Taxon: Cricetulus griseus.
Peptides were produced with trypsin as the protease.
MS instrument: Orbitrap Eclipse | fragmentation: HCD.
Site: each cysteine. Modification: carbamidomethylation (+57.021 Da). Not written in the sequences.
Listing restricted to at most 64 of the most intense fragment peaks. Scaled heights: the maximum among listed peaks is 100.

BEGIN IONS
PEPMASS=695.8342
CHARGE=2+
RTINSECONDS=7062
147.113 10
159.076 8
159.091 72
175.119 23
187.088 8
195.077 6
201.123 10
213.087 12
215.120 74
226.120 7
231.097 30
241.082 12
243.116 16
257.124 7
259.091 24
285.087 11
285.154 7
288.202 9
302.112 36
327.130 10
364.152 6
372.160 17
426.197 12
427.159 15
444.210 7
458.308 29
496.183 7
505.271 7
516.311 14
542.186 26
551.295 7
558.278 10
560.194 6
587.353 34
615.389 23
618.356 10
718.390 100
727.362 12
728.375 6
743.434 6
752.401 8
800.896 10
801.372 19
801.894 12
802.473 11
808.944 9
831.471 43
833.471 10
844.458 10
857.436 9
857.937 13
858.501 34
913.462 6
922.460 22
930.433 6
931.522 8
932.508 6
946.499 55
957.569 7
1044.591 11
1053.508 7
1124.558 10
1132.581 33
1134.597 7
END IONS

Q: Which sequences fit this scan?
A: EEWDIMEGLIR
Match confidence: 99%

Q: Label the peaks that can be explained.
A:
159.091: imm. W
175.119: y1
231.097: a2
241.082: b2-H2O
259.091: b2
288.202: y2
302.112: internal-WD
427.159: b3-H2O
458.308: y4
542.186: b4-H2O
558.278: y9-NH3^2
560.194: b4
587.353: y5
718.390: y6
831.471: y7
946.499: y8
1132.581: y9

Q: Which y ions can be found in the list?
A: y1, y2, y4, y5, y6, y7, y8 and y9.

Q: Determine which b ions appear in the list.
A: b2 and b4.